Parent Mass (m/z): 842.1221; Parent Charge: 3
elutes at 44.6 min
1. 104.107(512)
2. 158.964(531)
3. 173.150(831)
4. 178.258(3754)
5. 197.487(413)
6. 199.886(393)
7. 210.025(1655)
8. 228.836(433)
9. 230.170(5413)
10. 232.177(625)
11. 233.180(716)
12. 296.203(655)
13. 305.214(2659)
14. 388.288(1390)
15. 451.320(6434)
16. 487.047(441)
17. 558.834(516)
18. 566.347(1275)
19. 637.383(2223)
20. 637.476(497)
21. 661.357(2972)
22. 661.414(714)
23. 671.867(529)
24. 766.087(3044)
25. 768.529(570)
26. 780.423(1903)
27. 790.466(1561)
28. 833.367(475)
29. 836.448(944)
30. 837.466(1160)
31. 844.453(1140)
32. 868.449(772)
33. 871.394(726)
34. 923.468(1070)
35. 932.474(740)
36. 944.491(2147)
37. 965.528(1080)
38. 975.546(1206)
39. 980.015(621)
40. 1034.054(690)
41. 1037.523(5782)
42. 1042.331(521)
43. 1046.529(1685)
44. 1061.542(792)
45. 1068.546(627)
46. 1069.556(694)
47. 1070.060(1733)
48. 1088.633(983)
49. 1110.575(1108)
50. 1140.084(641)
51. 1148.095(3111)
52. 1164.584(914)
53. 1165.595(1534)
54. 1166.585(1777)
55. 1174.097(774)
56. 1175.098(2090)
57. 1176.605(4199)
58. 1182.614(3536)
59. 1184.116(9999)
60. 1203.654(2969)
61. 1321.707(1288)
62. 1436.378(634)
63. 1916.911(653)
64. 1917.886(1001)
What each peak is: 451.32 [y(1)]; 566.35 [y(2)]; 637.38 [y(3)]; 837.47 [y(5)]; 965.53 [y(6)]; 1165.60 [y(8)]; 1321.71 [y(9)]; 661.36 [y(9)^2]; 932.47 [y(14)^2]; 766.09 [y(15)^3]; 661.41 [b(3)]; 790.47 [b(4)]; 975.55 [b(6)]; 1088.63 [b(7)]; 1203.65 [b(8)]; 780.42 [b(11)^2]; 844.45 [b(12)^2]; 944.49 [b(14)^2]; 980.02 [b(15)^2]; 1037.52 [b(16)^2]; 923.47 [y(14)-H2O^2]; 671.87 [b(9)-NH3^2]; 836.45 [p-NH3^3]; 305.21 [tag ion]
Putative peptide: LDK(tmtpro)ENAIDRAEQAEADK(tmtpro) - 0.50 or LDK(tmtpro)ENALDRAEQAEADK(tmtpro) - 0.50
These differ only by I and L, which have the same mass.
Measured neutral mass: 2523.344 Da

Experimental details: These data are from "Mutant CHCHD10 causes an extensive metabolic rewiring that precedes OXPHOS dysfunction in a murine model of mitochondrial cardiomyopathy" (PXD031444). The sample comes from Mus musculus. Sample details: material: heart. The digesting enzyme was trypsin. Run on Orbitrap Fusion Lumos, fragmented with HCD.